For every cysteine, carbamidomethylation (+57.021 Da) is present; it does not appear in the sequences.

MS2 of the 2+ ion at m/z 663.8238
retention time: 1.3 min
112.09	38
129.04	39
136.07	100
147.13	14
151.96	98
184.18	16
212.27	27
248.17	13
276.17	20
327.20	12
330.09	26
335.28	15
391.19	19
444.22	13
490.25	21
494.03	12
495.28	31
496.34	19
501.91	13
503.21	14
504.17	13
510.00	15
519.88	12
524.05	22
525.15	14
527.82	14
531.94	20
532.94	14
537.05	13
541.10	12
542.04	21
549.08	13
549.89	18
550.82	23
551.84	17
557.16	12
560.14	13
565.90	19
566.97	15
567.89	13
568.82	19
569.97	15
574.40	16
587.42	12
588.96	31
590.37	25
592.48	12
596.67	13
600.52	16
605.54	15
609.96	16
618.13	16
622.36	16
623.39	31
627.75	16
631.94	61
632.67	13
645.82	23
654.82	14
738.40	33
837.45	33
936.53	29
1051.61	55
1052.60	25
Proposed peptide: M(ox)KDVVDKCSTK, 99%
Molecular formula: C53H95N15O20S2
Calculated mass: 1325.6319 Da
Error: +0.8 ppm
Matched intensity: 29%
Bond coverage: 9 of 10
Protein match: UPF0381 protein YiiS (yiiS, P32162)
Protein's organism: Escherichia coli
Neutral mass: 1325.633 Da
Order not shown by the fragments: S9-T10
Peak annotations:
| m/z | ion |
|---|---|
| 147.13 | y1 |
| 335.28 | y3 |
| 495.28 | y4 |
| 623.39 | y5 |
| 738.40 | y6 |
| 837.45 | y7 |
| 936.53 | y8 |
| 1051.61 | y9 |
| 590.37 | y10++ |
| 276.17 | b2 |
| 391.19 | b3 |
| 490.25 | b4 |
| 129.04 | y1-H2O |
| 248.17 | y2 or a2 |
| 654.82 | precursor-H2O++ |
| 1052.60 | y9 isotope |

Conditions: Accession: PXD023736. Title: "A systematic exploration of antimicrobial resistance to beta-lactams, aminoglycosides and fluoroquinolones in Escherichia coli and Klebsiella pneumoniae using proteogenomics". Sample: Escherichia coli. Sample conditions: material: cell pellet; medium: Mueller-Hinton II broth; time: overnight culture. enzyme=trypsin. Spectra were recorded on Orbitrap Fusion Lumos using HCD fragmentation. Fragment m/z values are accurate only to about 0.5.